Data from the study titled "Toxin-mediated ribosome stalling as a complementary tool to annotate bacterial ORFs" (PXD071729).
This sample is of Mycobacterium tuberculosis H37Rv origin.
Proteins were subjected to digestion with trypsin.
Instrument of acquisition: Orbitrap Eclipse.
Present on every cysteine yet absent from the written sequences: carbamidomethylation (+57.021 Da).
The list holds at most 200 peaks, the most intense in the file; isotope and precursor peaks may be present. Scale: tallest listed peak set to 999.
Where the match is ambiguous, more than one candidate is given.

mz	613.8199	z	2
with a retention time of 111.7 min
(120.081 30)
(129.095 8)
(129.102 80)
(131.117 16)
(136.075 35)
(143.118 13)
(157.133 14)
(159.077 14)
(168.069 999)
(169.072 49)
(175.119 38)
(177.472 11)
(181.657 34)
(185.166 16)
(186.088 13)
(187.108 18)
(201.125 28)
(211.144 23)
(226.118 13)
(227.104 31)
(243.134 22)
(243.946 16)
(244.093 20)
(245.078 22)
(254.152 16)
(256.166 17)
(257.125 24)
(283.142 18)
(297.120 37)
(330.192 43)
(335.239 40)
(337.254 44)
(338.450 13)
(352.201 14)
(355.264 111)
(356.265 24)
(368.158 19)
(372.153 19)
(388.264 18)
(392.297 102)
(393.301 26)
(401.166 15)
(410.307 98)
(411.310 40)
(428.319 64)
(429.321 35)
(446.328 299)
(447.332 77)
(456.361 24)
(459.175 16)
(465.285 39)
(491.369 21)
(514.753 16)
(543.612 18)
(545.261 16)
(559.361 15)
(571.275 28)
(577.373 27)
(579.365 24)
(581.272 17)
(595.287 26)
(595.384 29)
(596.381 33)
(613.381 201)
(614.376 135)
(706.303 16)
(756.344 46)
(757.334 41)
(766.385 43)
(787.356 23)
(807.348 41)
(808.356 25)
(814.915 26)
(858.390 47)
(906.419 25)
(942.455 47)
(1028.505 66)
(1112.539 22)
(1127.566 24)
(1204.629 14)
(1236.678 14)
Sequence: VVGIATDHCVR [fairly confident, 85%] or none of these [doubtful, 15%]
Formula: C51H87N17O16S
Mass error: +1.2 ppm
Matched intensity: 6%
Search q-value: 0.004
Taxon: Mycobacterium tuberculosis
Neutral mass: 1225.625 Da
Cleavage: one end was not made by the enzyme
Order taken from the database: T6-D7, H8-V10
Annotated peaks:
175.12,y1
256.17,b3
514.75,y9++
571.28,y4
787.36,y6
858.39,y7
1028.51,y9
1127.57,y10